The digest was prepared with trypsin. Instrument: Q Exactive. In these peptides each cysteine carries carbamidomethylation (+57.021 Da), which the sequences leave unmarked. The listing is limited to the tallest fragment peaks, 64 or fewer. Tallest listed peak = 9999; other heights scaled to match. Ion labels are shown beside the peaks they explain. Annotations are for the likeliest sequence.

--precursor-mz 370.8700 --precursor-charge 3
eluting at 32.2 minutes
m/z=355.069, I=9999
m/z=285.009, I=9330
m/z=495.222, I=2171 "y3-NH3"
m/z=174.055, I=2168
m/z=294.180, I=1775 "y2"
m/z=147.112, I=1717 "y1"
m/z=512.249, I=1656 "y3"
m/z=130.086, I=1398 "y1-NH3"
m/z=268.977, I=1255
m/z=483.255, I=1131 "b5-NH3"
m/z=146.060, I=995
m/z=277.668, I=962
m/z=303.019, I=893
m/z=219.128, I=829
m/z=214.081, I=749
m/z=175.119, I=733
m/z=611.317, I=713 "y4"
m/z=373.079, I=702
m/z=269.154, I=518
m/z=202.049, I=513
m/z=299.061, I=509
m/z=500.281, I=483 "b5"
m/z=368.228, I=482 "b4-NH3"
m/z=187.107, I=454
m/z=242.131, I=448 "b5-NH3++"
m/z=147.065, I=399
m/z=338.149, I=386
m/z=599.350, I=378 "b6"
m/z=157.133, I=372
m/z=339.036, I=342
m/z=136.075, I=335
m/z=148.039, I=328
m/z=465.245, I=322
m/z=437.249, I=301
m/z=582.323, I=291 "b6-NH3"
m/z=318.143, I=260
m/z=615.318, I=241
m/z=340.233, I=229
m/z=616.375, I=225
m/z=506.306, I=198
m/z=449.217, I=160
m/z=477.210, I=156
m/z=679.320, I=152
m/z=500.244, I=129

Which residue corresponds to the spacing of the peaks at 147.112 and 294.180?
The interval measures 147.068 and matches phenylalanine (F), residue mass 147.068.

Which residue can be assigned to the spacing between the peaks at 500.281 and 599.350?
A gap of 99.069 fits valine (V), residue mass 99.068.

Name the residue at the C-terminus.
K (lysine).

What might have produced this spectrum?
KKGADVW[Dioxidation]FK (good)

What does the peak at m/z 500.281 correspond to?
m/z 500.281 is identified as b5, representing the first 5 residues (KKGAD), charge 1+.

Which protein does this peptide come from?
Protein S100-A8 (S100A8, P05109), residues 48 to 56.

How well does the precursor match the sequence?
The theoretical m/z is 370.8696, which gives an error of +1.1 ppm.

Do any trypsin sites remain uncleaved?
2, located after K1 and K2.